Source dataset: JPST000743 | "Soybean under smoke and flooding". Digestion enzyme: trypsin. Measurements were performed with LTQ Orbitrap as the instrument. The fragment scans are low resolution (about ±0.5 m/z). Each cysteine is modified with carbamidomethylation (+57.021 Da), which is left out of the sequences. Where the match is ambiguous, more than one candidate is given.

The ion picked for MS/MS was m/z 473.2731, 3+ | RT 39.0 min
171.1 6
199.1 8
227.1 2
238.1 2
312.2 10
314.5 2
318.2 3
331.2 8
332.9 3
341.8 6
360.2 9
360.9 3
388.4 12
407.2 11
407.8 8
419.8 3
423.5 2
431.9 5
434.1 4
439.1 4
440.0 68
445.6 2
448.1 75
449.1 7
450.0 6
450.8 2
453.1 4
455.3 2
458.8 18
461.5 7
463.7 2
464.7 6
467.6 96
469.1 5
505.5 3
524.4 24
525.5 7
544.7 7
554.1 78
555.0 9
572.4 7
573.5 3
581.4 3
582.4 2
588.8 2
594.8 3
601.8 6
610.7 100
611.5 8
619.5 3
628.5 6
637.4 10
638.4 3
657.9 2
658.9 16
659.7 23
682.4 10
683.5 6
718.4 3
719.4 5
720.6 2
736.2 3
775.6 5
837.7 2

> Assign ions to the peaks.
331.2 is y3, 581.4 is y5, 682.4 is y6, 341.8 is y6^2, 448.1 is y8^2, 554.1 is y10^2, 610.7 is y11^2, 407.2 is y11^3, 658.9 is y12^2, 440.0 is y12^3, 199.1 is b2, 312.2 is b3, 524.4 is b5, 637.4 is b6, 227.1 is y2-NH3, 718.4 is b7-H2O, 360.2 is b7-H2O^2 or b7-NH3^2, 467.6 is p-H2O^3, 525.5 is b5 M+1, 638.4 is b6 M+1, 683.5 is y6 M+1

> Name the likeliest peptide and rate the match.
TPLPDLVTIHSPK
Confidence in the match: confident, 99%
Other candidates: nothing close